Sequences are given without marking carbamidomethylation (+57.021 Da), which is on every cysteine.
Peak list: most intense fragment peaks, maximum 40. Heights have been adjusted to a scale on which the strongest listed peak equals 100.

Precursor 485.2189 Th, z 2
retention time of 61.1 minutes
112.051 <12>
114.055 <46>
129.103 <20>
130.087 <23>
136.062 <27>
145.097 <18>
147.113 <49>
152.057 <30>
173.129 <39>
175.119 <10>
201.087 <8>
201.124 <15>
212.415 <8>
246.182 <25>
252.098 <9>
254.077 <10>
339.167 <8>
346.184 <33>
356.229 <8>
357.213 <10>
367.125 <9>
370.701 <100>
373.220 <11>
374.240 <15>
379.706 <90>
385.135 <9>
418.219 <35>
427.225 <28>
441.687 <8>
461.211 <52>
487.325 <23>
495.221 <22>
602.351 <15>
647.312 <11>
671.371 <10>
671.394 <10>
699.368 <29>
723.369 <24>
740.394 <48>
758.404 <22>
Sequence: (ac)-ASS(ph)DIQVK
Confidence in the match: very high, 98%
Other contenders: none found
Formula: C37H65N10O18P
Mass error: +1.7 ppm
Intensity explained: 38%
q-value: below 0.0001
Protein match: Stathmin (STMN1, P16949)
Protein positions: 2-9
Order not fixed by the main ion series: none
Fragment assignments:
114.055 b1
129.103 y1-H2O
130.087 y1-NH3
147.113 y1
201.087 b2
246.182 y2
356.229 y3-H2O
357.213 y3-NH3
374.240 y3
379.706 y7-H3PO4++
385.135 b4-H3PO4
487.325 y4
602.351 y5
671.371 y6-H3PO4
758.404 y7-H3PO4

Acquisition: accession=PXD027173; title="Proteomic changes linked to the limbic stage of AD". The sample analysed here came from Homo sapiens. Sample details: material: brain tissue, entorhinal cortex; clinical group: Alzheimer's disease (Braak stage III-IV); extract: Fe(III)-IMAC phosphopeptide enrichment. Digestion enzyme: trypsin. Fragmentation by HCD; spectra measured on Q Exactive HF.